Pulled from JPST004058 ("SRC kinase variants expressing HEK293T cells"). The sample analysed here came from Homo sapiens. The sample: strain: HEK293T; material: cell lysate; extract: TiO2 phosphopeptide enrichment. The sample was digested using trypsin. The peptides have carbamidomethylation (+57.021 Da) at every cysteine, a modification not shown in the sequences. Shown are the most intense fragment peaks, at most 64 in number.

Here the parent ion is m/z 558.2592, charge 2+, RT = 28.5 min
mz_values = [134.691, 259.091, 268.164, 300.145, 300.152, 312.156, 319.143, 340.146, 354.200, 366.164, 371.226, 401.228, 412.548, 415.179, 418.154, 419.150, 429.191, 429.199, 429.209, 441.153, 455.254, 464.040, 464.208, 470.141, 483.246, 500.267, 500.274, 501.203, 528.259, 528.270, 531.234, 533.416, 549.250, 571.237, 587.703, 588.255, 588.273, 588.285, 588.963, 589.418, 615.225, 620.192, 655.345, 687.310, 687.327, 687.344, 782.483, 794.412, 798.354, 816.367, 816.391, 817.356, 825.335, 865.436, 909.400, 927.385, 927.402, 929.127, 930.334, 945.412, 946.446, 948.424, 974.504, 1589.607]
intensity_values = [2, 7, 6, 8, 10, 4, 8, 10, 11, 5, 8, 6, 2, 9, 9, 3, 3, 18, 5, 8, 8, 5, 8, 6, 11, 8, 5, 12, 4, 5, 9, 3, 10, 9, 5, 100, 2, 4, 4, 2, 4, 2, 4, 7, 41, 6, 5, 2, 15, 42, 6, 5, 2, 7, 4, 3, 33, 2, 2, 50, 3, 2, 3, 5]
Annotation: 418.154 = y2; 531.234 = y3; 588.255 = y4; 687.327 = y5; 816.367 = y6; 945.412 = y7; 300.152 = b3; 429.199 = b4; 528.270 = b5; 798.354 = y6-H2O; 927.402 = y7-H2O; 464.208 = y7-H2O++; 500.274 = a5; 549.250 = precursor-H2O++; 259.091 = EE internal
Putative peptide: GIEEVGIY[Phospho]R
Conf.: high, 99%
Modified residues: phosphorylation on Y8 | Molecular formula: C46H75N12O18P | Precursor error: -1.9 ppm | Explained intensity: 59% | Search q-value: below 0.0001 | Protein's organism: Homo sapiens | Measured neutral mass: 1114.504 Da | Order not fixed by the main ion series: G1-I2, Y8-R9